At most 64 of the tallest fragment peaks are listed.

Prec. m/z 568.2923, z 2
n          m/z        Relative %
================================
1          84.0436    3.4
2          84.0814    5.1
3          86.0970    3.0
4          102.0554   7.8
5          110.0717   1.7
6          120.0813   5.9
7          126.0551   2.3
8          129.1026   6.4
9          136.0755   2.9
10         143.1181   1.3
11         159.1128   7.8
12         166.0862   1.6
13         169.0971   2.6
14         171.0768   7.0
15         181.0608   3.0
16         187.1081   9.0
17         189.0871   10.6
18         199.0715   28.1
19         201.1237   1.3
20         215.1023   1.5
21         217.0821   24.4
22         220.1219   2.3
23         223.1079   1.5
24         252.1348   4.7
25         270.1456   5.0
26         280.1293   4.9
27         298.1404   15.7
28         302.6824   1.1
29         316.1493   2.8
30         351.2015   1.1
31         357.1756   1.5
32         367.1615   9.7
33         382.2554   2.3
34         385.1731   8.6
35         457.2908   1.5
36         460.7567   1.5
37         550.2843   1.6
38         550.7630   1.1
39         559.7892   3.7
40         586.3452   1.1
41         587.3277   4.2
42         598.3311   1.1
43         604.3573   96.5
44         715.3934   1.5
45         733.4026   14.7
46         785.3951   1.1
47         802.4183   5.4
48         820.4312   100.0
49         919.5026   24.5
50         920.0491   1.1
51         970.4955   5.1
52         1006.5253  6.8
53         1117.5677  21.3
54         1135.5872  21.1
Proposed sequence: ESVSEPRKGF
Match confidence: high
Formula: C49H78N14O17 | Monoisotopic mass: 1134.5669 Da | Source protein: Zinc transporter ZIP6 (SLC39A6, Q13433) | Precursor neutral mass: 1134.570 Da | Residues the ladder does not order: P6-R7
Peaks accounted for: 820.4312: y7 | 604.3573: y5 | 199.0715: b2-H2O | 919.5026: y8 | 217.0821: b2 | 298.1404: b3-H2O | 733.4026: y6 | 189.0871: a2 | 187.1081: SV internal | 385.1731: b4-H2O | 159.1128: SV-CO internal | 102.0554: a1 | 1006.5253: y9 | 120.0813: immonium F | 802.4183: y7-H2O | 84.0814: immonium K-NH3 | 970.4955: b9 | 587.3277: y5-NH3 | 84.0436: immonium E-H2O | 316.1493: b3 | 169.0971: SV-H2O internal | 382.2554: PRK internal | 166.0862: y1 | 715.3934: y6-H2O | 223.1079: y2 | 351.2015: y3 | 302.6824: y5++

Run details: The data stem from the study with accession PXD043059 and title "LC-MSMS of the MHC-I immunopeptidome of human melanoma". The sample was taken from Homo sapiens. Sample conditions: extract: MHC class I immunoprecipitated peptides. Proteolytic digestion was not part of the sample preparation. The mass spectrometer used for acquisition was orbitrap.